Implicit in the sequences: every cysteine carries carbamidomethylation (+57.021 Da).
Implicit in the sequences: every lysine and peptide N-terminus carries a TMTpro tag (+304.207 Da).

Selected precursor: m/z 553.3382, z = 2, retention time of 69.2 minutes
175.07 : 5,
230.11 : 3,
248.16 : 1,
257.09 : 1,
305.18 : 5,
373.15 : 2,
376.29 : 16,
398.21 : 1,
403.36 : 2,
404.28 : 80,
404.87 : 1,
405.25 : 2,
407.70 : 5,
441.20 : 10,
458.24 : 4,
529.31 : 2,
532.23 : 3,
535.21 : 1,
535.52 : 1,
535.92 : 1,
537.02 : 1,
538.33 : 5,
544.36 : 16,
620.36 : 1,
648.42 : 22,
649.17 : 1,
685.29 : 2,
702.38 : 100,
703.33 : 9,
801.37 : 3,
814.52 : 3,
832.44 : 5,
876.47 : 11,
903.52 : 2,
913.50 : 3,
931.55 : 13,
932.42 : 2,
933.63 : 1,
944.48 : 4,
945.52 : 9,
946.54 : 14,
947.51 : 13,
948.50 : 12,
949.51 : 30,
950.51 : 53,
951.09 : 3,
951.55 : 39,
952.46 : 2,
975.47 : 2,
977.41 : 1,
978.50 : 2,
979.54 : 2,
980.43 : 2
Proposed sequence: VPFPSVR [probable]
Elemental formula: C46[13C]7H85N11[15N]2O12; Calculated mass: 1104.6616 Da; Backbone bonds with an ion: 4 of 6; From protein: VOC domain-containing protein (KY5_7625, A0A291QMF4); Location: 42-48; Species: Streptomyces formicae; Neutral mass: 1104.662 Da; Residues whose order the peaks leave open: P2-F3, P4-S5
Labelled peaks:
| m/z | ion |
|---|---|
| 175.07 | y1+ |
| 230.11 | y4++ |
| 376.29 | a1+ |
| 404.28 | b1+ |
| 441.20 | y4-NH3+ |
| 458.24 | y4+ |
| 544.36 | parent-H2O++ |
| 648.42 | b3+ |
| 702.38 | y6+ |
| 703.33 | y6+ M+1 |
| 814.52 | b5-H2O+ |
| 832.44 | b5+ |
| 913.50 | b6-H2O+ |
| 931.55 | b6+ |
| 932.42 | b6+ M+1 |

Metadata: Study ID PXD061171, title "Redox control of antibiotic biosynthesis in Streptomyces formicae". Source organism: Streptomyces formicae. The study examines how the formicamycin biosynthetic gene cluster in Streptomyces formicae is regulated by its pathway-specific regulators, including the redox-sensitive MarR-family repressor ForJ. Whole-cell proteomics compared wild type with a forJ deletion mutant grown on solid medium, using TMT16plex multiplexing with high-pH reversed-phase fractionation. The proteins underwent trypsin digestion. Data were collected with CID fragmentation on Orbitrap Eclipse. Fragment masses are of low resolution, good to about 0.5 m/z.